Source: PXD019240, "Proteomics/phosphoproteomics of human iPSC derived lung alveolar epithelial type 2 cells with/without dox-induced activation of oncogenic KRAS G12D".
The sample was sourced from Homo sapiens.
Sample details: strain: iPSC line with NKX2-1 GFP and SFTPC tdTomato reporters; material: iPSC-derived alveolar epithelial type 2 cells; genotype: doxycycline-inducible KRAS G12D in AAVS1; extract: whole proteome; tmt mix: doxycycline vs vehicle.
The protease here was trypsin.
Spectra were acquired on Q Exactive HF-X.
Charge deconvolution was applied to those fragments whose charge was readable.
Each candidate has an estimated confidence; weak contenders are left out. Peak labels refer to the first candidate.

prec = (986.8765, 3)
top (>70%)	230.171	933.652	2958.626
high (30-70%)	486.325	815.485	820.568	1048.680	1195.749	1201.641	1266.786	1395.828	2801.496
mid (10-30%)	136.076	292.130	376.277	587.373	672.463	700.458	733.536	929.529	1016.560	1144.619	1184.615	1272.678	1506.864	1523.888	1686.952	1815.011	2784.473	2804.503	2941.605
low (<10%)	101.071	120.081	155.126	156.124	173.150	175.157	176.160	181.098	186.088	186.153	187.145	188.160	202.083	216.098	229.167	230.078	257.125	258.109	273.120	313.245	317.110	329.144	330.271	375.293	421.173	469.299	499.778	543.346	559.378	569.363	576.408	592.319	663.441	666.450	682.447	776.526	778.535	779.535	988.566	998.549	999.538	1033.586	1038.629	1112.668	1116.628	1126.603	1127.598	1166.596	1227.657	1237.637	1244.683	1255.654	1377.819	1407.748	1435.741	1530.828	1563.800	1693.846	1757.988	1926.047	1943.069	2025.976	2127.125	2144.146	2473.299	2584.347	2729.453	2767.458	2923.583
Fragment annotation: [(376.28, "y1"), (733.54, "y2"), (820.57, "y3"), (933.65, "y4"), (1048.68, "y5"), (1195.75, "y6"), (1266.79, "y7"), (1395.83, "y8"), (1523.89, "y9"), (1686.95, "y10"), (1757.99, "y11"), (1815.01, "y12"), (1943.07, "y13"), (2144.15, "y15"), (2473.30, "y18"), (486.33, "b2"), (587.37, "b3"), (700.46, "b4"), (815.49, "b5"), (929.53, "b6"), (1016.56, "b7"), (1144.62, "b8"), (1201.64, "b9"), (1272.68, "b10"), (1435.74, "b11"), (1563.80, "b12"), (2025.98, "b16"), (1377.82, "y8-H2O"), (1506.86, "y9-NH3"), (1926.05, "y13-NH3"), (2127.13, "y15-NH3"), (2584.35, "y19-NH3"), (469.30, "b2-NH3"), (569.36, "b3-H2O"), (682.45, "b4-H2O"), (998.55, "b7-H2O"), (999.54, "b7-NH3"), (499.78, "b7-H2O++"), (1126.60, "b8-H2O"), (1127.60, "b8-NH3"), (1184.62, "b9-NH3"), (592.32, "b9-H2O++"), (1255.65, "b10-NH3"), (330.27, "a1"), (559.38, "a3"), (672.46, "a4"), (988.57, "a7"), (1116.63, "a8"), (1244.68, "a10"), (1407.75, "a11"), (2958.63, "parent"), (186.09, "internal QG"), (202.08, "internal NS"), (216.10, "internal SQ"), (230.08, "internal DN"), (257.13, "internal QGA"), (258.11, "internal QE"), (273.12, "internal SQG"), (292.13, "internal YQ"), (317.11, "internal DNS"), (329.14, "internal QEA"), (421.17, "internal YQE"), (101.07, "imm Q"), (120.08, "imm F"), (136.08, "imm Y"), (230.17, "intact tag")]
Candidate sequences:
* K(+229.16)QTIDNSQGAYQEAFDISK(+229.16)K(+229.16) (60%)
* (+229.16)-KQTIDNSQGAYQEAFDISK(+229.16)K(+229.16) (35%)
The site of the modification is ambiguous.
Precursor neutral mass: 2957.608 Da